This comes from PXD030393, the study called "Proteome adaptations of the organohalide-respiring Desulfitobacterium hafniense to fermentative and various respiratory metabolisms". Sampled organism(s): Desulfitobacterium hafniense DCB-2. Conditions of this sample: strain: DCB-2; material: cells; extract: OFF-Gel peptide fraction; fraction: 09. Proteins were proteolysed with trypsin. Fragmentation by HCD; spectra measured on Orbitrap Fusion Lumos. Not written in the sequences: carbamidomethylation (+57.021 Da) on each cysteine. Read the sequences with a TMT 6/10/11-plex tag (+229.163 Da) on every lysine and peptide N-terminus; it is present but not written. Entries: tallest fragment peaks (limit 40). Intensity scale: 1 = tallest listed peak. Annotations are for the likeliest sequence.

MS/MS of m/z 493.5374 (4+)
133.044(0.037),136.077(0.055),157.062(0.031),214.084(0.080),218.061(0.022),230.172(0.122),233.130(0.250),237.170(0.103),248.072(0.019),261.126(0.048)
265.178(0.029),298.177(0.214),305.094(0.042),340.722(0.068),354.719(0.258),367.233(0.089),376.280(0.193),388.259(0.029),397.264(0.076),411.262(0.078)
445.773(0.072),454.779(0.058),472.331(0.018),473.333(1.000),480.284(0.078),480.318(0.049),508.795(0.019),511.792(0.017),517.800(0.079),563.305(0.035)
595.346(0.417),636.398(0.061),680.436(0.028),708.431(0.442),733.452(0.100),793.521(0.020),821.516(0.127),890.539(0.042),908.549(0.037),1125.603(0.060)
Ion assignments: [(376.280, "y1 +K"), (473.333, "y2 +P"), (237.170, "y2++"), (636.398, "y3 +Y"), (733.452, "y4 +P"), (367.233, "b1 +H"), (480.318, "b2 +I"), (595.346, "b3 +D"), (298.177, "b3++"), (708.431, "b4 +L"), (354.719, "b4++"), (821.516, "b5 +I"), (411.262, "b5++"), (908.549, "b6 +S"), (454.779, "b6++"), (1125.603, "b8 +CG"), (563.305, "b8++"), (890.539, "b6-H2O"), (445.773, "b6-H2O++"), (680.436, "a4"), (793.521, "a5"), (218.061, "internal CG"), (233.130, "internal PY-CO"), (248.072, "internal SC"), (261.126, "internal PY"), (305.094, "internal SCG"), (133.044, "immonium C(cam)"), (136.077, "immonium Y"), (230.172, "cleaved tag")]
Possible identities:
1. HIDLISCGLPYPK | firm, 99%
Formula: C85[13C]8H149N19[15N]2O23S
Share of listed intensity explained: 89%
Bond coverage: 11 of 12
Stretches of unproven order: C7-G8